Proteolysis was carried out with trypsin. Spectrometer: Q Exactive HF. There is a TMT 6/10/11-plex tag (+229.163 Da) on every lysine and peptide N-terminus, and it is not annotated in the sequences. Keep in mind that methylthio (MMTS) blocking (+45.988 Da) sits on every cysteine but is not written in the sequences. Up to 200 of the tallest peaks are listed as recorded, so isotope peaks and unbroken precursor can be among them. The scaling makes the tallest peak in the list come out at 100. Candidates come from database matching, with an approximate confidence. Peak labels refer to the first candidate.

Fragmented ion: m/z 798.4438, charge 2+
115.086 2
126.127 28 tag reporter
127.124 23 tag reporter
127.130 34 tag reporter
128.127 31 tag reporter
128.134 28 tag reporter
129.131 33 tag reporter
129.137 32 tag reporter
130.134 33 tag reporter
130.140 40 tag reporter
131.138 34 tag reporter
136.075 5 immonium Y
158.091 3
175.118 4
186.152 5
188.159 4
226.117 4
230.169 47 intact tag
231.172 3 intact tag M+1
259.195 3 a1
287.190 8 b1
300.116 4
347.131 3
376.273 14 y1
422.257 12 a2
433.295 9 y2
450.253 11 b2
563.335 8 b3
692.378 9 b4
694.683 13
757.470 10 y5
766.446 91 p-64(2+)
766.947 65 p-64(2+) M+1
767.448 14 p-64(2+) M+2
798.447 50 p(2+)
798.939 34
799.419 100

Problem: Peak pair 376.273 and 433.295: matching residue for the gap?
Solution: The peaks are 57.022 apart, matching glycine (G) with residue mass 57.021.

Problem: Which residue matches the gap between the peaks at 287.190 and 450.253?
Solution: The interval measures 163.063 and matches tyrosine (Y), residue mass 163.063.

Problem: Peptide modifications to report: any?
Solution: Yes, specifically oxidation on M5.

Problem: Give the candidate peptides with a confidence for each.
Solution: {"GYLEM(+15.99)PQVGK": "confident"}

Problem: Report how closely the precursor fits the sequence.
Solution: The error is -4.0 ppm relative to the theoretical m/z of 798.4470.